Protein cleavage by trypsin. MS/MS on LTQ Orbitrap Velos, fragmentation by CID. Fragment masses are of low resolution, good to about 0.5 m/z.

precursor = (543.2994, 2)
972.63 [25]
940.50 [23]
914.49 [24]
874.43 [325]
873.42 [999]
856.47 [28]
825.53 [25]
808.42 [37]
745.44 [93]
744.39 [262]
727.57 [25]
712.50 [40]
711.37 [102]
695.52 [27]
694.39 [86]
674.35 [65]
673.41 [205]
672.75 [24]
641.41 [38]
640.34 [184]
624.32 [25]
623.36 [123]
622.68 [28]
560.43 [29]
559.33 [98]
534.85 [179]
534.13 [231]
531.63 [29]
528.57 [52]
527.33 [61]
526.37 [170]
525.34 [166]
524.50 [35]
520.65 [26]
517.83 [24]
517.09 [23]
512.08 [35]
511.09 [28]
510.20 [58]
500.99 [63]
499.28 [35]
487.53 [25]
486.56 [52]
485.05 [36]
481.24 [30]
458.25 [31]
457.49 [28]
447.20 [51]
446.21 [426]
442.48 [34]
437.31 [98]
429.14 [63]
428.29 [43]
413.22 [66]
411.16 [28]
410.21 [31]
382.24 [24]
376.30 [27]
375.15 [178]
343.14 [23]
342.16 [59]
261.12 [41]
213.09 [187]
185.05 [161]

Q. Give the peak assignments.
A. 873.42 = y8; 446.21 = y4; 874.43 = y8 M+1; 744.39 = y7; 534.13 = precursor-H2O^2+; 673.41 = y6; 213.09 = b2; 640.34 = b6; 375.15 = y3; 185.05 = a2; 623.36 = b6-NH3; 711.37 = b7; 559.33 = y5; 437.31 = y8^2+; 745.44 = y7 M+1; 694.39 = b7-NH3; 413.22 = b4; 674.35 = y6 M+1; 429.14 = y4-NH3; 342.16 = b3; 510.20 = b5-NH3; 447.20 = y4 M+1; 261.12 = y2; 712.50 = b7 M+1; 641.41 = b6 M+1; 808.42 = b8-NH3; 499.28 = a5; 560.43 = y5 M+1; 856.47 = y8-NH3; 695.52 = b7-NH3 M+1; 376.30 = y3 M+1; 825.53 = b8; 624.32 = b6-NH3 M+1

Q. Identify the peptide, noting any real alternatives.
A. LVEANIANNK
P(correct): 99%

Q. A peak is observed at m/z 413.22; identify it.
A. That peak, m/z 413.22, is b4: the first 4 residues (LVEA), charge 1+.